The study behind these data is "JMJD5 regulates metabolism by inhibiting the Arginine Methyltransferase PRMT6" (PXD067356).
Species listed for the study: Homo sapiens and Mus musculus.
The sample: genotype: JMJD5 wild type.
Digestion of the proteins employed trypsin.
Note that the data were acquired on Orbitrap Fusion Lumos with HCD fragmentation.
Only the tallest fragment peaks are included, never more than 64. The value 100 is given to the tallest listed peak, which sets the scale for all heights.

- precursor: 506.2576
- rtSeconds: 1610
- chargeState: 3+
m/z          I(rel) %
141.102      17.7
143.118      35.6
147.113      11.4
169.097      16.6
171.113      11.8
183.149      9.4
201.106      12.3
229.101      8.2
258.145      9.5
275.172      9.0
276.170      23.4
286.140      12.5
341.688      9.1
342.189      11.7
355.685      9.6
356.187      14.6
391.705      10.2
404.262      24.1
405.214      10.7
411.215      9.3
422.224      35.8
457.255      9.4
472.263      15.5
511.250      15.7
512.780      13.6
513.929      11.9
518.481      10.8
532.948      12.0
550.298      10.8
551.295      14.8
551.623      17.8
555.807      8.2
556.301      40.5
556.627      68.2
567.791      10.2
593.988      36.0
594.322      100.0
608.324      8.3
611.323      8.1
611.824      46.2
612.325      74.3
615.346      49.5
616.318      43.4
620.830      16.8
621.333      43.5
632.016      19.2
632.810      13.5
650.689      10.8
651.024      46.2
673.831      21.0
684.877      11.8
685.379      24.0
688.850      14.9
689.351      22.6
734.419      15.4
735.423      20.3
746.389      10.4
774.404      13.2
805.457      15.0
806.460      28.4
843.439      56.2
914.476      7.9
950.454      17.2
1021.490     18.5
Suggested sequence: GLDPLASEDTSRQK
Confidence: high
Lower-ranked matches: none in contention
PTMs: none; Elemental formula: C62H105N19O25; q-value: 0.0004; Source protein: Outer kinetochore KNL1 complex subunit ZWINT (ZWINT, O95229); Protein's organism: Homo sapiens
Interpreted peaks:
a2: 143.118
y1: 147.113
b2: 171.113
a3: 258.145
y2: 275.172
b3: 286.140
y11+++: 411.215
y9++: 511.250
y10++: 567.791
y11++: 616.318
y12++: 673.831
y8: 950.454
y9: 1021.490
Probable co-eluting peptide: FKEPAHALAFQQK, charge 3, m/z 505.61; its peaks: b2 276.170, b3 405.214, y4 550.298, y5 621.333, y6 734.419, y7 805.457